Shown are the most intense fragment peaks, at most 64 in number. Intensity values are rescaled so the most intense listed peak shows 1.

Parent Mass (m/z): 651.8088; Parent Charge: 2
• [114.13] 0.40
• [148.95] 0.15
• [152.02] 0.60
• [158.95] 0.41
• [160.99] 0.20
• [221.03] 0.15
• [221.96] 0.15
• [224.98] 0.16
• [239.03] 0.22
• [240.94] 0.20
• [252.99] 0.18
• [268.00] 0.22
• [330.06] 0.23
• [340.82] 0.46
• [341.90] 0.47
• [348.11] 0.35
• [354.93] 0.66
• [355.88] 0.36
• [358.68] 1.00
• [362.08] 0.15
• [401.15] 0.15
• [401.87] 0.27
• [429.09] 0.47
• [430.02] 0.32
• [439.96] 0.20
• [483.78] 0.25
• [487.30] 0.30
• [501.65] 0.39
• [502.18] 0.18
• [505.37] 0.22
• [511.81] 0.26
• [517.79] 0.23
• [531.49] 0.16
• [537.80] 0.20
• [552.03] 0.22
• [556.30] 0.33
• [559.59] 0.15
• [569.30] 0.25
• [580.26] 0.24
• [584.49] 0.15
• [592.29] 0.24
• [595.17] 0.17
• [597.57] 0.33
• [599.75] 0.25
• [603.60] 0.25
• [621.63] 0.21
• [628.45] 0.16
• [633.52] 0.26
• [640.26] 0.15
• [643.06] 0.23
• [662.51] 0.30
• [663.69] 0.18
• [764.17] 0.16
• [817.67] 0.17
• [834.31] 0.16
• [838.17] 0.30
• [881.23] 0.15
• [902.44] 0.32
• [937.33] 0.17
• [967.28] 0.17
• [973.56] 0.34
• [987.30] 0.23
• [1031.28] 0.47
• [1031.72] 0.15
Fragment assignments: 358.68 y5 2+, 1031.28 y8, 158.95 b2, 902.44 y7, 569.30 y4, 643.06 p-H2O 2+, 401.15 b4
Shortlist:
* SAIESVM(+15.99)QEHR | 0.90
Formula: C52H87N17O20S
Monoisotopic mass: 1301.6034 Da
Intensity explained: 16%
Order not fixed by the main ion series: S1-A2, S5-V6, Q8-R11

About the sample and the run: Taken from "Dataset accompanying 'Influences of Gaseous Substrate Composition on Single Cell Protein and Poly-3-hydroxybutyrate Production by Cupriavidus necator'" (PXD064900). The sample is from Cupriavidus necator H16. Cupriavidus necator was grown in bioreactors on different H2:CO2 gas ratios (1:1, 3:1, 8:1) to study single cell protein and PHB production. Cell pellets were sampled on days 0, 1 and 7 for label-free proteomics to compare protein expression across gas ratios and time. Experimental condition: strain: H16 (ATCC 17699); material: cell pellet; medium: defined minimal medium DSM 55 modified. Enzymatic digestion was performed using trypsin. What were the spectra measured on? Orbitrap Fusion Lumos. Expect fragment mass errors of up to 0.5 m/z.